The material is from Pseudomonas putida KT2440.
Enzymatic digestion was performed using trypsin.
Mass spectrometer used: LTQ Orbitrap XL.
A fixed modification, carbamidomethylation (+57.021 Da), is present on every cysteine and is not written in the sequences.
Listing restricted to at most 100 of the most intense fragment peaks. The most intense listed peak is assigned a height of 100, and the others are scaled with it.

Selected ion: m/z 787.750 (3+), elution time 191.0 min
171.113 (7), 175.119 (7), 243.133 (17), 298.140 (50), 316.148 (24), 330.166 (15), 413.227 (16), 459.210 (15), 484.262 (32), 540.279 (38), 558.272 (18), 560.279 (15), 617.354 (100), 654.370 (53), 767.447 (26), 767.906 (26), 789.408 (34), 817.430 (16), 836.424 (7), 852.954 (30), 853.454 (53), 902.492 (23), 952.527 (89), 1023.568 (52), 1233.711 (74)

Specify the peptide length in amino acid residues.
Peptide length = 23 residues.

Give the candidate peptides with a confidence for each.
VSELEVAVADDPLAGQLGIAHTR
Estimated confidence: 99%
Other candidates: none found

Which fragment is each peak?
internal-VA (171.113); y1 (175.119); internal-EL (243.133); b3-H2O (298.140); b3 (316.148); internal-SEL (330.166); y3 (413.227); internal-SELE (459.210); y4 (484.262); b5 (558.272); y12^2 (617.354); y6 (654.370); y7 (767.447); y15^2 (767.906); y16^2 (817.430); y17^2 (852.954); y17^2 iso1 (853.454); y18^2 (902.492); y9 (952.527); y10 (1023.568); y12 (1233.711)

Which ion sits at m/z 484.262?
Ion y4 is the peak at m/z 484.262: the last 4 residues (AHTR), charge 1+.

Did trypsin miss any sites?
It has none.